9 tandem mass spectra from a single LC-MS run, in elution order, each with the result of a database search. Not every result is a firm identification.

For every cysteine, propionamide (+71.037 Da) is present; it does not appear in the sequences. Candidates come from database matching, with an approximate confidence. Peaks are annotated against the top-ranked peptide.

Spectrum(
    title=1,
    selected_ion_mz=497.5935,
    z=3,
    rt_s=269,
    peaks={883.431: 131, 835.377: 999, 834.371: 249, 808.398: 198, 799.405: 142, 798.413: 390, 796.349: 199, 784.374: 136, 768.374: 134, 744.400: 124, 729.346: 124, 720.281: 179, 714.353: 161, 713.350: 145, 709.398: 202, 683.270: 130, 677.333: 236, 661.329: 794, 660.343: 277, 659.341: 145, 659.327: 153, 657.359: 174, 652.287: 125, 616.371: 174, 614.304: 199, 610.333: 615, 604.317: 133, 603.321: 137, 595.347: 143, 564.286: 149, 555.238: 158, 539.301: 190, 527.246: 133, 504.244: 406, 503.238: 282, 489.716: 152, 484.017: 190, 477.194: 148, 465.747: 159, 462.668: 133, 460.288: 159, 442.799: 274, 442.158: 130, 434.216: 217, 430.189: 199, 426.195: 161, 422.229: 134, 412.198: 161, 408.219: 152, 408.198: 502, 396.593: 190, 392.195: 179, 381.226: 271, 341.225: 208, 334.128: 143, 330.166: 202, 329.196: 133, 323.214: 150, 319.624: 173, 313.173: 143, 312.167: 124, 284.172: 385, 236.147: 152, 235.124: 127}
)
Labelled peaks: 284.172 y2 +HK, 381.226 y3 +P, 539.301 y5 +AS, 610.333 y6 +A, 709.398 y7 +V, 408.198 b4
What it could be: {"HAAQVTCVAASPHK": "99%"}
Modified residues: only the fixed ones
Monoisotopic mass: 1489.7460 Da
Precursor error: +8.5 ppm
Protein's organism: Homo sapiens
Residues the ladder does not order: H1-Q4, V5-C7, A10-S11, H13-K14

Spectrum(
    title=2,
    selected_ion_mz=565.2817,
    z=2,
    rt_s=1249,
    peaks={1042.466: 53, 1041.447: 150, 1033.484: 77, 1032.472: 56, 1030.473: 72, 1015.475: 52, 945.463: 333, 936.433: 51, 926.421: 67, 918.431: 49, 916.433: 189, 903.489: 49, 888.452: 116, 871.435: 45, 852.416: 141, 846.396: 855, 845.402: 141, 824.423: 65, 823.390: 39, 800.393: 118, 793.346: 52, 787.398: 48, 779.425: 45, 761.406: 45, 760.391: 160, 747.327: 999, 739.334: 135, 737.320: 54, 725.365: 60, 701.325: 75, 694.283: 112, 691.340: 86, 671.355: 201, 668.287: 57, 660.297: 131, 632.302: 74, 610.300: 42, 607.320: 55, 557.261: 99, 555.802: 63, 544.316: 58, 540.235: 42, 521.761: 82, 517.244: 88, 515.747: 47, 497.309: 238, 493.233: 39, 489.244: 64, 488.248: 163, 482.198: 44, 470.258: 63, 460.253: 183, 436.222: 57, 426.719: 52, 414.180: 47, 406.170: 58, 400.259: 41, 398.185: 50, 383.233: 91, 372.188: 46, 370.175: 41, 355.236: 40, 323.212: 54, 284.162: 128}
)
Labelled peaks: 488.248 y4, 660.297 y6 +GD, 747.327 y7 +S, 846.396 y8 +V, 945.463 y9 +V, 521.761 y10^2 +P, 284.162 b3 +SPV, 383.233 b4 +V, 470.258 b5 +S, 370.175 y3-17, 355.236 a4
What it could be: {"SPVVSGDTS(fo)PR": "60%", "SPVVSGDT(fo)SPR": "15%", "SPVVS(fo)GDTSPR": "10%", "another sequence or form": "15%"}
Localization is not certain.
Protein's organism: Homo sapiens

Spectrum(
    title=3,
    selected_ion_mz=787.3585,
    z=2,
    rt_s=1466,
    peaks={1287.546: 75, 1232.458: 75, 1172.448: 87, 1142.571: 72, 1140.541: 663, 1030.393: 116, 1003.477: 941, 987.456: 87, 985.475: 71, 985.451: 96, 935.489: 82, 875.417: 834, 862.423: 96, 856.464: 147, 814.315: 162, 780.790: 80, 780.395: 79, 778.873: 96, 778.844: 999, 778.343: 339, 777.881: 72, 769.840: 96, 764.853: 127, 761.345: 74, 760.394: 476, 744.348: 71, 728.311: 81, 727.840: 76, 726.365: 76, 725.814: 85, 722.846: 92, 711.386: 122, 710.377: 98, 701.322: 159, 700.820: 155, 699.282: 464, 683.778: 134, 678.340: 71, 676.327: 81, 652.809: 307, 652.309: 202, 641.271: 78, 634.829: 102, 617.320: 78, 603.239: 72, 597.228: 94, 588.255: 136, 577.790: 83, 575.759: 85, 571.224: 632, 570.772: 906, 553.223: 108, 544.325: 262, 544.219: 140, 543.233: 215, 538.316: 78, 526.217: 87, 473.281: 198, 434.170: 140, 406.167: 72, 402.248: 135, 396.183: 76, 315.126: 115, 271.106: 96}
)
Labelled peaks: 402.248 y3 +INR, 473.281 y4 +A, 544.325 y5 +A, 760.394 y7 +SE, 875.417 y8 +D, 1003.477 y9 +Q, 1140.541 y10 +H, 570.772 y10^2, 652.309 y11^2 +Y, 271.106 b2 +(fo)-QN, 434.170 b3 +Y, 571.224 b4 +H, 699.282 b5 +Q, 814.315 b6 +D, 1030.393 b8 +SE, 1172.448 b10 +AA, 985.475 y9-18, 700.820 y12-17^2, 553.223 b4-18, 406.167 a3, 543.233 a4, 778.343 prec-18^2, 778.844 prec-17^2, 544.219 internal YHQD, 652.809 y11^2+i, 701.322 y12-17^2+i
What it could be: {"(fo)-QNYHQDSEAAINR": "90%"}
Modified residues: formylation on the N-terminus
Monoisotopic mass: 1572.6917 Da
Precursor error: +6.8 ppm
Protein's organism: Homo sapiens
Residues the ladder does not order: Q1-N2, S7-E8, I11-R13

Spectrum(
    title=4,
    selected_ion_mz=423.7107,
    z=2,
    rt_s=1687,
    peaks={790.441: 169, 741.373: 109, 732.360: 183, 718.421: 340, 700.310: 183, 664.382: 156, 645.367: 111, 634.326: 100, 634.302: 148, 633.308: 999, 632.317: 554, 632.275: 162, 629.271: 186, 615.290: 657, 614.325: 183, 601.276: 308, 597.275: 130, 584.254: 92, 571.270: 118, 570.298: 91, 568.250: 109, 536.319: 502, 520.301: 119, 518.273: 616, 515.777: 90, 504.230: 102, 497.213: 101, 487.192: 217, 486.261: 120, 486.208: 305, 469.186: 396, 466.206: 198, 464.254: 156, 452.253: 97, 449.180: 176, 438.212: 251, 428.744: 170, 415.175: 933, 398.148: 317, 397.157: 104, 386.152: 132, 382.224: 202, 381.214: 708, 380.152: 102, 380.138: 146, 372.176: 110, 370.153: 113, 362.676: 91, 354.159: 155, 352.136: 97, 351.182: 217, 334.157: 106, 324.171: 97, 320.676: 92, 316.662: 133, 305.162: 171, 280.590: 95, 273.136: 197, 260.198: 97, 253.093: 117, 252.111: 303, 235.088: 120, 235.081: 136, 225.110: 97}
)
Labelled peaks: 381.214 y3 +YAK, 518.273 y4 +H, 632.317 y5 +N, 316.662 y5^2, 466.206 b4, 629.271 b5 +Y, 700.310 b6 +A, 615.290 y5-17, 449.180 b4-17, 438.212 a4, 601.276 a5, 351.182 internal VNH, 415.175 internal NHY, 486.208 internal NHYA
What it could be: {"DVNHYAK": "95%"}
Modified residues: none
Monoisotopic mass: 845.4032 Da
Precursor error: +4.3 ppm
Protein's organism: Homo sapiens
Residues the ladder does not order: D1-V2

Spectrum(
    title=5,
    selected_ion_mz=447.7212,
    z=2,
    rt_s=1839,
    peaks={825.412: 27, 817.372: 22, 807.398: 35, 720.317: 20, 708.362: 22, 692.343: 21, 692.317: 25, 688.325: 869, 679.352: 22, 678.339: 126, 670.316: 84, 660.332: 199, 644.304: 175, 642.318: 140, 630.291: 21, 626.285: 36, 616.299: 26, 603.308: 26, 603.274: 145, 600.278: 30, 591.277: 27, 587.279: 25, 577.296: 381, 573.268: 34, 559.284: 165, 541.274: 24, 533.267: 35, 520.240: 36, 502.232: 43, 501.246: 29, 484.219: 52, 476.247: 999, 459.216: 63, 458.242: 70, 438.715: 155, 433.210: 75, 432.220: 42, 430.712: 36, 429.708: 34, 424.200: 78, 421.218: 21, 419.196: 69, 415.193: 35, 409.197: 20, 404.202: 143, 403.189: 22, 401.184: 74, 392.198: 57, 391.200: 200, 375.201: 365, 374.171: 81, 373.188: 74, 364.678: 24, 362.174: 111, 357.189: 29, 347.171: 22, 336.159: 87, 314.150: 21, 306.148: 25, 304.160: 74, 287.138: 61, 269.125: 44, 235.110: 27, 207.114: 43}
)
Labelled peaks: 304.160 y2 +ER, 391.200 y3 +S, 559.284 y5 +S(-h2o)V, 660.332 y6 +T, 235.110 b2 +YA, 336.159 b3 +T, 591.277 b6 +S(-h2o)VS, 720.317 b7 +E, 287.138 y2-17, 373.188 y3-18, 374.171 y3-17, 541.274 y5-18, 642.318 y6-18, 357.189 y7-18^2, 573.268 b6-18, 207.114 a2, 438.715 prec-18^2
What it could be: {"YATS(-h2o)VSER": "75%", "YAT(-h2o)SVSER": "10%", "another sequence or form": "15%"}
Localization is not certain.
Protein's organism: Homo sapiens

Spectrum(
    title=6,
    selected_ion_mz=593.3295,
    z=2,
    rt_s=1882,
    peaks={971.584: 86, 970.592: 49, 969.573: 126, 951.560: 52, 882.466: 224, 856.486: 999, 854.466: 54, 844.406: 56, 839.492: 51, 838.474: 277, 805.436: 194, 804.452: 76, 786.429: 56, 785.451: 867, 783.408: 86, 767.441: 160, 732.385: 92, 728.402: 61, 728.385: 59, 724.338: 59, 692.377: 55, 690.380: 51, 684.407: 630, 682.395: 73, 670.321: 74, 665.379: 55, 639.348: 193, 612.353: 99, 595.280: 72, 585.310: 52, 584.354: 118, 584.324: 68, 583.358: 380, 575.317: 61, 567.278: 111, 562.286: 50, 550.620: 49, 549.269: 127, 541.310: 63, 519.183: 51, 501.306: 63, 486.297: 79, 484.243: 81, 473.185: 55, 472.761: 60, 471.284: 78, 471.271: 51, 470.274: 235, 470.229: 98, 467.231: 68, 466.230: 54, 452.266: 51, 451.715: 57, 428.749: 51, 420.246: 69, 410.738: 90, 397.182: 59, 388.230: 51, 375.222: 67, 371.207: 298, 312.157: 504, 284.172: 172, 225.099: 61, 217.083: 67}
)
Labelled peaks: 284.172 y2 +HK, 371.207 y3 +S, 470.274 y4 +V, 583.358 y5 +L, 684.407 y6 +T, 785.451 y7 +T, 856.486 y8 +A, 428.749 y8^2, 969.573 y9 +I, 217.083 b2 +ES, 452.266 y4-18, 767.441 y7-18, 838.474 y8-18, 951.560 y9-18, 312.157 b3-18, 484.243 b5-18, 584.324 prec-18^2, 225.099 internal SH
What it could be: {"ESIATTLVSHK": "99%"}
Modified residues: none
Monoisotopic mass: 1184.6401 Da
Precursor error: +3.7 ppm
Protein's organism: Homo sapiens
Residues the ladder does not order: E1-S2, H10-K11

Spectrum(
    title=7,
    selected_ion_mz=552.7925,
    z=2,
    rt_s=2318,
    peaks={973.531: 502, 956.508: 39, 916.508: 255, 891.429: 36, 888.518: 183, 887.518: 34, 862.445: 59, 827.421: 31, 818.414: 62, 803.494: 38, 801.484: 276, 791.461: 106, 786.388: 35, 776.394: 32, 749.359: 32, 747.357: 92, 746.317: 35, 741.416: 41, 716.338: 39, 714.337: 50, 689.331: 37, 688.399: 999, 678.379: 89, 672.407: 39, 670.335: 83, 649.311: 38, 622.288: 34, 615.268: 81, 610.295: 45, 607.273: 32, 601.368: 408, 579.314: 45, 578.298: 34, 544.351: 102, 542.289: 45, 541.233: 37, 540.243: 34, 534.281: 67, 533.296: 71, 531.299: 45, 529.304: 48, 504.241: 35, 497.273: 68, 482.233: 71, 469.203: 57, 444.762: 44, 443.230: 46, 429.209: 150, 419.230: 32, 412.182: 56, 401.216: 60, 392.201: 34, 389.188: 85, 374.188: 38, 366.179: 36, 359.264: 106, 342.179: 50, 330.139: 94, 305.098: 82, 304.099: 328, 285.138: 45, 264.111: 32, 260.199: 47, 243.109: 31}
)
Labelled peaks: 260.199 y2 +LK, 359.264 y3 +V, 544.351 y5 +GQ, 601.368 y6 +G, 688.399 y7 +S, 801.484 y8 +L, 916.508 y9 +D, 973.531 y10 +G, 304.099 b3 +MGD, 746.317 b8, 956.508 y10-17, 243.109 internal GGQ, 330.139 internal SGGQ, 342.179 internal GGQV
What it could be: {"MGDLSGGQVLK": "99%"}
Modified residues: none
Monoisotopic mass: 1103.5645 Da
Precursor error: +5.4 ppm
Protein's organism: Homo sapiens
Residues the ladder does not order: G7-Q8, L10-K11

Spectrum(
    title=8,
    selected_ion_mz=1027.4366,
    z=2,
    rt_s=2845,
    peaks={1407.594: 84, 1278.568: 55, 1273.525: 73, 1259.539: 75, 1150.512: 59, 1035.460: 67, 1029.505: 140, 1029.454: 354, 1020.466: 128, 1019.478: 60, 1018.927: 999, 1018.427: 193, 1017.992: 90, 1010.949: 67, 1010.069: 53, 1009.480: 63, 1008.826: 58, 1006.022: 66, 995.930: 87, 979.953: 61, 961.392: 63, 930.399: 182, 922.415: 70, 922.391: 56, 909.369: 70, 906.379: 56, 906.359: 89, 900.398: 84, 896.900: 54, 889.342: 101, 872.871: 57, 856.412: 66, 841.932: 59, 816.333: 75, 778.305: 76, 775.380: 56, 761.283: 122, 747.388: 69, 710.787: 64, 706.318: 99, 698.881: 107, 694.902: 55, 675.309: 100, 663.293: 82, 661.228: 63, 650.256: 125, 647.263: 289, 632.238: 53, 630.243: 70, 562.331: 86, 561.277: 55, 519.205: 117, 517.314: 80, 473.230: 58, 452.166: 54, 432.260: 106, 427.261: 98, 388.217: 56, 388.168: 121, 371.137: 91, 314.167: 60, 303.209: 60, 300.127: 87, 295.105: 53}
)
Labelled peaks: 747.388 y8, 1407.594 y15, 388.168 b3 +QMQ, 519.205 b4 +M, 647.263 b5 +Q, 778.305 b6 +M, 906.359 b7 +Q, 1259.539 y14-17, 371.137 b3-17, 630.243 b5-17, 761.283 b6-17, 889.342 b7-17, 1018.427 prec-18^2, 1018.927 prec-17^2
What it could be: {"QMQMQMQGGDGDGGALGHHV": "85%", "another sequence or form": "15%"}
Modified residues: none
Monoisotopic mass: 2052.8564 Da
Precursor error: +1.1 ppm
Protein's organism: Homo sapiens
Residues the ladder does not order: Q1-Q3, G8-D12, G13-V20

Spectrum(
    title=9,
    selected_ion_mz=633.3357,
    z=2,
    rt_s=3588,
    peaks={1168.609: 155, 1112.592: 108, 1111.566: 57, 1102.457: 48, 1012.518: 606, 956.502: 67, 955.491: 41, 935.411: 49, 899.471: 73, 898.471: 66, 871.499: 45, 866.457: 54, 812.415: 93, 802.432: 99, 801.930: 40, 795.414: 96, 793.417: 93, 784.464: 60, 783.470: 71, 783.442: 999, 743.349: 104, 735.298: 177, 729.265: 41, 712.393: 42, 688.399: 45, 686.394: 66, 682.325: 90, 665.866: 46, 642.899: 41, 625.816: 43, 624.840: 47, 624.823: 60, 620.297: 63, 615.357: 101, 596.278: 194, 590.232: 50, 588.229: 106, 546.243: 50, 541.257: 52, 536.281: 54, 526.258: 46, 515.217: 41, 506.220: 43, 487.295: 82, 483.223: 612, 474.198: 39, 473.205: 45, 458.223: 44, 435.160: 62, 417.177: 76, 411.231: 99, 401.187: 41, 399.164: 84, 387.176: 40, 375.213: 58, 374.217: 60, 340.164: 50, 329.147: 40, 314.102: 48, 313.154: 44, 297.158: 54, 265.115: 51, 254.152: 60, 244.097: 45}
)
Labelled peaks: 374.217 y3 +AQR, 487.295 y4 +L, 615.357 y5 +Q, 686.394 y6 +A, 783.442 y7 +P, 898.471 y8 +D, 955.491 y9 +G, 1012.518 y10 +G, 1111.566 y11 +V, 1168.609 y12 +G, 254.152 b3 +PGV, 483.223 b6 +GGD, 624.823 prec-17^2, 297.158 internal PAQ, 329.147 internal VGGD, 899.471 y8+i
What it could be: {"PGVGGDPAQLAQR": "99%"}
Modified residues: none
Monoisotopic mass: 1264.6524 Da
Precursor error: +3.5 ppm
Protein's organism: Homo sapiens
Residues the ladder does not order: A11-R13

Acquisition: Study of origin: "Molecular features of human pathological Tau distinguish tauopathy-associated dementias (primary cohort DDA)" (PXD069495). Taxon: Homo sapiens. Cortex homogenised, sarkosyl-insoluble fraction isolated by ultracentrifugation, FASP trypsin digestion with acrylamide alkylation, C18 desalting; nanoElute C18 90 min gradient on timsTOF Pro in DDA-PASEF mode. The sample: material: cerebral cortex; clinical group: Alzheimer disease; extract: sarkosyl-insoluble fraction. Peptides were generated by digestion with trypsin. Instrument | timsTOF Pro.